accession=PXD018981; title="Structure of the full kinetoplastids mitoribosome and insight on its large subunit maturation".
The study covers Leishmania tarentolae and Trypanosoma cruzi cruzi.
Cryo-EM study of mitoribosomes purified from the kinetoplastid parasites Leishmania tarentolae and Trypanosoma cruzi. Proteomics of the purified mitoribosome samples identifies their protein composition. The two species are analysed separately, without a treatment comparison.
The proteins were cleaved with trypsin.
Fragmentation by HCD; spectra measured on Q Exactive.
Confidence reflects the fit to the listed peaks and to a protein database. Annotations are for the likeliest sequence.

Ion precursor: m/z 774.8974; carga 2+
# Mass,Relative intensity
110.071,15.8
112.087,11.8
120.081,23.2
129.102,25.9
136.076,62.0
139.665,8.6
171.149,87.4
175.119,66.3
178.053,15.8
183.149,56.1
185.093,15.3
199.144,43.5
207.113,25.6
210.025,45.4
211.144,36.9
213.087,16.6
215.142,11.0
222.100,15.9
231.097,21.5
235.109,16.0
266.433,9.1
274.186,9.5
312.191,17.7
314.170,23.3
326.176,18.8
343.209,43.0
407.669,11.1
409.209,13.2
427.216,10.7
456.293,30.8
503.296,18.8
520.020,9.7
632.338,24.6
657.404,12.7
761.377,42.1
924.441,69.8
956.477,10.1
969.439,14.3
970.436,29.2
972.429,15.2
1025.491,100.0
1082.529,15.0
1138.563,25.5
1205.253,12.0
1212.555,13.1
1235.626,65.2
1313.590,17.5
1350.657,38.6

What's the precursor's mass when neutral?
The neutral mass is 1547.780 Da, from (m/z − 1.00728) × 2.

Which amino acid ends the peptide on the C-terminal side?
Arginine, written R.

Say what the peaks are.
175.119 → y1
274.186 → y2
503.296 → y5
632.338 → y6
761.377 → y7
924.441 → y8
1025.491 → y9
1138.563 → y10
1235.626 → y11
1350.657 → y12
199.144 → b2
314.170 → b3
171.149 → a2
183.149 → internal-PL-CO
185.093 → internal-DP-CO
211.144 → internal-PL
213.087 → internal-DP
312.191 → internal-PLT
427.216 → internal-DPLT
112.087 → imm R-NH3
136.076 → imm Y

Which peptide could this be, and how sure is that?
VVDPLTYEESAAVR (secure, 99%)

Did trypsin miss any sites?
There are none.